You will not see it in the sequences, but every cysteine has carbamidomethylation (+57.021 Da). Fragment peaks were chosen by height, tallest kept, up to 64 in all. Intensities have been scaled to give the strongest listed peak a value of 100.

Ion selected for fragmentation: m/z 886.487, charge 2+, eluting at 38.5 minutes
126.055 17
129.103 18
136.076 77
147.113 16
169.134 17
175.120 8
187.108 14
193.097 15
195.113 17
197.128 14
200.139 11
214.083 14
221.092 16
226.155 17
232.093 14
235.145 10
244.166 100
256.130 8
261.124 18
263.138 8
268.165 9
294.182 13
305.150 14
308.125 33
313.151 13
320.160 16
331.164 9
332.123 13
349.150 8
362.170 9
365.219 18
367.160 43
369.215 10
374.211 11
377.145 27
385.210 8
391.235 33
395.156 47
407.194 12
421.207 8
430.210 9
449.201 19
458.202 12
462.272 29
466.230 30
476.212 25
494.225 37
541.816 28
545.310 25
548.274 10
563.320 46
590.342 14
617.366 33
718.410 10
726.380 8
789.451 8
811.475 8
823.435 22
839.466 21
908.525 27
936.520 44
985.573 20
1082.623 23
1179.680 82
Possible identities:
1) VSSGYVPPPVATPYIPK (99%)
Elemental formula: C85H130N18O23
Theoretical neutral mass: 1770.9556 Da
Intensity explained: 64%
Bond coverage: 11 of 16
Protein: Zyxin (ZYX, A0ABI7YCF8)
Order not shown by the fragments: V1-S2, S3-G4, P9-V10, P13-I15
Fragment ions:
126.055 17 ?
129.103 18 y_1-H2O
136.076 77 immonium Y
147.113 16 y_1
169.134 17 ?
175.120 8 ?
187.108 14 b_2
193.097 15 ?
195.113 17 ?
197.128 14 ?
200.139 11 ?
214.083 14 internal SSG-H2O
221.092 16 ?
226.155 17 y_2-H2O
232.093 14 internal SSG
235.145 10 ?
244.166 100 y_2
256.130 8 b_3-H2O
261.124 18 ?
263.138 8 ?
268.165 9 internal PVA
294.182 13 internal VPP
305.150 14 ?
308.125 33 internal SGY
313.151 13 b_4-H2O
320.160 16 internal GYV
331.164 9 b_4
332.123 13 ?
349.150 8 ?
362.170 9 internal TPY
365.219 18 internal PPVA
367.160 43 ?
369.215 10 internal PVAT
374.211 11 ?
377.145 27 ?
385.210 8 ?
391.235 33 internal VPPP
395.156 47 internal SSGY
407.194 12 internal SGYV
421.207 8 ?
430.210 9 ?
449.201 19 ?
458.202 12 ?
462.272 29 internal PPPVA
466.230 30 a_5
476.212 25 b_5-H2O
494.225 37 b_5
541.816 28 y_10^2
545.310 25 ?
548.274 10 ?
563.320 46 internal PPPVAT
590.342 14 y_11^2
617.366 33 y_5
718.410 10 y_6
726.380 8 ?
789.451 8 y_7
811.475 8 ?
823.435 22 ?
839.466 21 ?
908.525 27 ?
936.520 44 ?
985.573 20 y_9
1082.623 23 y_10
1179.680 82 y_11

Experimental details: The biological source of the sample is Felis catus. The sample: material: brain tissue; health: healthy. Protease for the digest: trypsin. Mass spectrometer Q Exactive HF, fragmentation HCD.